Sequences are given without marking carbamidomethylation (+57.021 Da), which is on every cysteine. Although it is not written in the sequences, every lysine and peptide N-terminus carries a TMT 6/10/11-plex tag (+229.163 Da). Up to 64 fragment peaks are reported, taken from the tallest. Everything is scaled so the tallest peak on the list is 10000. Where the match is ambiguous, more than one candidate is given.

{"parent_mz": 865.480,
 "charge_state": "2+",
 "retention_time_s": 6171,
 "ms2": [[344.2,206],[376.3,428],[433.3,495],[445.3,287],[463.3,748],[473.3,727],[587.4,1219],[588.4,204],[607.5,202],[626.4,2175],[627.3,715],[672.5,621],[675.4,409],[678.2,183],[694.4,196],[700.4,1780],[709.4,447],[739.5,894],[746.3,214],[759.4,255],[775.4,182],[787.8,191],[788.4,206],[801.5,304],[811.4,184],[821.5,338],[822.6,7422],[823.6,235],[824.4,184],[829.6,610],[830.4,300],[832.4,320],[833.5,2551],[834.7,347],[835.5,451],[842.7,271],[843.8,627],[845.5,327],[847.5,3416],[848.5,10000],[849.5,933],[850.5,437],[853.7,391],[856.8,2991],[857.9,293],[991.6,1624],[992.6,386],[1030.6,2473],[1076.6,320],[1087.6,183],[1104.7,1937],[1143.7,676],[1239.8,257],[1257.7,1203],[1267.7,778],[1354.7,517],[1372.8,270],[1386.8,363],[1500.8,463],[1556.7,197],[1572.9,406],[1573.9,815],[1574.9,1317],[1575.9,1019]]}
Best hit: NENIYQIYSK
Confidence in the match: 0.99
Elemental formula: C73[13C]8H126N16[15N]2O23 | Share of listed intensity explained: 39% | Source protein: Probable C-mannosyltransferase DPY19L4 (Dpy19l4, A2AJQ3) | Location: 613-622 | Taxon: Mus musculus | Precursor neutral mass: 1728.945 Da
Peaks accounted for: {"b1": 344.2, "y1": 376.3, "y2": 463.3, "b2": 473.3, "b3": 587.4, "b3 isotope": 588.4, "y3": 626.4, "y3 isotope": 627.3, "a4": 672.5, "b4": 700.4, "y4": 739.5, "a5": 835.5, "b5-H2O": 845.5, "p-H2O 2+": 856.8, "b6": 991.6, "b6 isotope": 992.6, "y6": 1030.6, "a7": 1076.6, "b7-NH3": 1087.6, "b7": 1104.7, "y7": 1143.7, "y8": 1257.7, "b8": 1267.7, "b9": 1354.7, "y9": 1386.8}

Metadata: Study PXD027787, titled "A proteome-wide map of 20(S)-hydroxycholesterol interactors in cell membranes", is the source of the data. Source species: Mus musculus. Sample details: strain: NIH3T3; material: cell lysate; extract: biotinylated 20(S)-hydroxycholesterol probe pulldown; method: TMT6plex labelling, real-time search. Proteins were proteolysed with trypsin. Which fragmentation method? CID. Fragment m/z values are accurate only to about 0.5.